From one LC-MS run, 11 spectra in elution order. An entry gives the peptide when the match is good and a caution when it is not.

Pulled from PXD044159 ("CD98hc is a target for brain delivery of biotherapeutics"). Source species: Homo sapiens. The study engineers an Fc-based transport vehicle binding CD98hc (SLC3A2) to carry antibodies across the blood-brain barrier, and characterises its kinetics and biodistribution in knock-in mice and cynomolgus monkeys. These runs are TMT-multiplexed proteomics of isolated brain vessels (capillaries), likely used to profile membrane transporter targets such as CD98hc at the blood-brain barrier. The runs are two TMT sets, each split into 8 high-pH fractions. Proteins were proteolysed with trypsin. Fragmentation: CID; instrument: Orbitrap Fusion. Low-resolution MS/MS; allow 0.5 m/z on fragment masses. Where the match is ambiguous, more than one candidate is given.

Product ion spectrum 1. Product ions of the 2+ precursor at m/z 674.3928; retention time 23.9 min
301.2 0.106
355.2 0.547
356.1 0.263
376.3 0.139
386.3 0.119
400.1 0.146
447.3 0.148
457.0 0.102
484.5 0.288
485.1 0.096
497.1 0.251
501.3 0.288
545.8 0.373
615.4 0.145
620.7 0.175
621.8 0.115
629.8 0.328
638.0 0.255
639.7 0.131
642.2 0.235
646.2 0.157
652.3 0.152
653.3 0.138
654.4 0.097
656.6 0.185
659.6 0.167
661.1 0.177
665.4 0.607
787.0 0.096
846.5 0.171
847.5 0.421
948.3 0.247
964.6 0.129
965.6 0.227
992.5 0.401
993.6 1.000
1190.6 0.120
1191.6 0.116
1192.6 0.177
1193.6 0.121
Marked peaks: 376.3 y1; 447.3 y2; 847.5 y6; 948.3 y7; 301.2 b1; 400.1 b2; 501.3 b3; 665.4 parent-H2O²⁺
Peptide matches:
- (+229.16)-AVTPSSEAK(+229.16) | 40%

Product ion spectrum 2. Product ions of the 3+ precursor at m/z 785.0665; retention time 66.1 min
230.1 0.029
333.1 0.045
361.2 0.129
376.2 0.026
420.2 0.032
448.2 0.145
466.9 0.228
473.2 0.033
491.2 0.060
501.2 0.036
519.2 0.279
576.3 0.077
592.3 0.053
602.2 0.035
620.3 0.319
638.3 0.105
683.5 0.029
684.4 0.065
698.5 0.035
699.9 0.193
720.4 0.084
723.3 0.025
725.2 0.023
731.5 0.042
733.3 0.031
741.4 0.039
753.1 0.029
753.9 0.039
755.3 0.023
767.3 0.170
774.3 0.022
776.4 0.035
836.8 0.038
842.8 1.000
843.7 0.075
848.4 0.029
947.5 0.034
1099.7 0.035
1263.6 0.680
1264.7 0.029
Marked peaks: none made
Peptide matches: not identified

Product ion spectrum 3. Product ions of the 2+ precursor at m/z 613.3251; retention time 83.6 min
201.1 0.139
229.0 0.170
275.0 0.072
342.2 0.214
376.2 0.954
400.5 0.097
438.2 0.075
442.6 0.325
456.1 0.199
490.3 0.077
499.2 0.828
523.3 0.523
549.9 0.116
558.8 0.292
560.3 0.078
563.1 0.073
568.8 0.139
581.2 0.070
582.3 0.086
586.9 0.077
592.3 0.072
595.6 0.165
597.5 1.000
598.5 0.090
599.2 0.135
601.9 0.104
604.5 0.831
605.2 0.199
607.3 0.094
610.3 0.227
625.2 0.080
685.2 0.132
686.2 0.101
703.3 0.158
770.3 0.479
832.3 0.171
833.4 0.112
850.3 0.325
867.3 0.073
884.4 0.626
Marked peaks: none made
Peptide matches: not identified

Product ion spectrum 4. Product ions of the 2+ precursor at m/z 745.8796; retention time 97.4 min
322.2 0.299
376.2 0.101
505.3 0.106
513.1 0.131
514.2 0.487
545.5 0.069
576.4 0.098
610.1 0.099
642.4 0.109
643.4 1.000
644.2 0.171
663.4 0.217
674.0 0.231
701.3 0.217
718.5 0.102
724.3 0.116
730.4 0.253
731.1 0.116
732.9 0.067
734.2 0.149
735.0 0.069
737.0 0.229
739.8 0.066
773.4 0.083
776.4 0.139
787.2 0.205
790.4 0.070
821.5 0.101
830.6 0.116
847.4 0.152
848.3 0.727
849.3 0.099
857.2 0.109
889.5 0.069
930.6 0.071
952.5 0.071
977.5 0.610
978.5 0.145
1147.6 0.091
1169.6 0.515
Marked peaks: none made
Peptide matches: unassigned

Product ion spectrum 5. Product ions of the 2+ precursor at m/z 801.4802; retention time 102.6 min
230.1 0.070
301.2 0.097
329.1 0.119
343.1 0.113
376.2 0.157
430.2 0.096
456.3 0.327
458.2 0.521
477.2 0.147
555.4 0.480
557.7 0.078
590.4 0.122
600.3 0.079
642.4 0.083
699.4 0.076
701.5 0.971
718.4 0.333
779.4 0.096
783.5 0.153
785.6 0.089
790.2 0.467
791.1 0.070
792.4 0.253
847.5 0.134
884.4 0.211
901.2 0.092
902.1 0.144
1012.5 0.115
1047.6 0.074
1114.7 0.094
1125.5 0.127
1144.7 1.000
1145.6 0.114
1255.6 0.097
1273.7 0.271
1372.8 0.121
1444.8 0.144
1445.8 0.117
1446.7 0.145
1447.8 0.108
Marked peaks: 376.2 y1; 477.2 y2; 590.4 y3; 718.4 y5; 847.5 y6; 1047.6 y8; 1144.7 y9; 1273.7 y10; 329.1 b1; 458.2 b2; 555.4 b3; 642.4 b4; 884.4 b6; 1012.5 b8; 1125.5 b9; 1255.6 y10-H2O; 301.2 a1; 430.2 a2; 792.4 parent-H2O²⁺; 1145.6 y9 isotope
Peptide matches:
- (+229.16)-VEPSLEGALTK(+229.16) | 99%
PTMs: a TMT 6/10/11-plex tag on the N-terminus and a TMT 6/10/11-plex tag on K11 | Monoisotopic mass: 1600.9442 Da | Cleavages seen: 9 of 10 | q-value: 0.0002 | Taxon: Homo sapiens

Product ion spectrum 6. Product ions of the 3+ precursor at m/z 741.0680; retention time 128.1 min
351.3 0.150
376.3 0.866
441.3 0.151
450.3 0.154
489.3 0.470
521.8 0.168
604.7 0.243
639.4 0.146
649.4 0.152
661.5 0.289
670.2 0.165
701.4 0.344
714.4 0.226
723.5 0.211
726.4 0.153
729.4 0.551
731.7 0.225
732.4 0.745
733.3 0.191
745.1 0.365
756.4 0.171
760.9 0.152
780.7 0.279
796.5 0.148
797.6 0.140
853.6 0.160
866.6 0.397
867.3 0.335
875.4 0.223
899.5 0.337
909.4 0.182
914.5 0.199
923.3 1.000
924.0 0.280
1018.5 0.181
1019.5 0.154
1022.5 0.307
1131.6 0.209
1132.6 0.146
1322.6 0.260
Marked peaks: none made
Peptide matches: unidentified

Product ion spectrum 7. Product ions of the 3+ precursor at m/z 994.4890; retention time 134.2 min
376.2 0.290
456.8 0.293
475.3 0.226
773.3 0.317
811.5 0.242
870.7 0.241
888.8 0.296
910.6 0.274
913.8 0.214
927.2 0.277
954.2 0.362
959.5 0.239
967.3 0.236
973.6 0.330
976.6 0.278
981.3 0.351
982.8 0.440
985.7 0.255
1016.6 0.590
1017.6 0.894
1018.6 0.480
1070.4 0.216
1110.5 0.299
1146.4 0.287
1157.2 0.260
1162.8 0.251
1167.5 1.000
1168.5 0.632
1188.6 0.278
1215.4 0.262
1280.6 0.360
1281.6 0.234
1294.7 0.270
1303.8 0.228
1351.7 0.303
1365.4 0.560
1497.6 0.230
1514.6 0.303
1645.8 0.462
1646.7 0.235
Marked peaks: none made
Peptide matches: no confident match

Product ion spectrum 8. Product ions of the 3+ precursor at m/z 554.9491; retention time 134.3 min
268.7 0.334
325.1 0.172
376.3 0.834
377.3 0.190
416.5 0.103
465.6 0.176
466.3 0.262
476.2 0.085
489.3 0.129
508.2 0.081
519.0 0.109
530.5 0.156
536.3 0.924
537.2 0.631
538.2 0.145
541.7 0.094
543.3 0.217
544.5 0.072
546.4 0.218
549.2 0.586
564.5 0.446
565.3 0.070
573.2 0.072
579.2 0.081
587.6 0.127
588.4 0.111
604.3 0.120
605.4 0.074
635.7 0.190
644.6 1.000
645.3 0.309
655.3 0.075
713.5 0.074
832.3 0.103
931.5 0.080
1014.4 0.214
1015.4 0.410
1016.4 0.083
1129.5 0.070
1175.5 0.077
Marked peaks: none made
Peptide matches: unassigned

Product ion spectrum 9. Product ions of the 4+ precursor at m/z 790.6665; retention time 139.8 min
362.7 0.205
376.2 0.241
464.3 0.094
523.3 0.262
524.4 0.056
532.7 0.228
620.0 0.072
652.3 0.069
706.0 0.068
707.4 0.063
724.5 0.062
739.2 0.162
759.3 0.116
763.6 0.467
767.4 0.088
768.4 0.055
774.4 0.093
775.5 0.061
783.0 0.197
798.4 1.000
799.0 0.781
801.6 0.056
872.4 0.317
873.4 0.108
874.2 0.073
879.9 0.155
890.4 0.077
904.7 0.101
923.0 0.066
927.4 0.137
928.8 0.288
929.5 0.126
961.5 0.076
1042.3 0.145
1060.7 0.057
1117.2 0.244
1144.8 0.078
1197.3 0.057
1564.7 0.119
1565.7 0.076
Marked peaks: none made
Peptide matches: no reliable match

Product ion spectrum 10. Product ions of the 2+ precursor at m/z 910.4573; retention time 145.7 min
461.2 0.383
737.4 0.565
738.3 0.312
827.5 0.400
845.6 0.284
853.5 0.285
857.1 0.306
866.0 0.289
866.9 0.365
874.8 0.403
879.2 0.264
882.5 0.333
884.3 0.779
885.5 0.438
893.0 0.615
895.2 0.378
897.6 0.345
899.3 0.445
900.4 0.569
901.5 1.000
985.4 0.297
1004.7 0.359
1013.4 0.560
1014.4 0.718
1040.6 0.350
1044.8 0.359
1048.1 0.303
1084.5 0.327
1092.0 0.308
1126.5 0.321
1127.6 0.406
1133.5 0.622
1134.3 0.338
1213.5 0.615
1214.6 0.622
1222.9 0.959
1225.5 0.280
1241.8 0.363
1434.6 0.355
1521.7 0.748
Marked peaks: none made
Peptide matches: no confident match

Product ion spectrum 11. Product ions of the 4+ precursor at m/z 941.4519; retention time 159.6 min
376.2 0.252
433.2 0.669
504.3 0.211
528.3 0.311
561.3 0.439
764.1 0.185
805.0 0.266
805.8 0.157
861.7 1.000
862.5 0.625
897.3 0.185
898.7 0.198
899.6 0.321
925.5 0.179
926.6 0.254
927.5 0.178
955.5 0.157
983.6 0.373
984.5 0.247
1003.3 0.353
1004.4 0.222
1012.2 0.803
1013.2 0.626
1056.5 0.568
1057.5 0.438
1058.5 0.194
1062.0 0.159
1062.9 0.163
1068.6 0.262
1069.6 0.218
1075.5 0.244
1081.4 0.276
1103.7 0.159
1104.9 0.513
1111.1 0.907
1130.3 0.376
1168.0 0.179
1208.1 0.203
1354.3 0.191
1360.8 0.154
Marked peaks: none made
Peptide matches: unassigned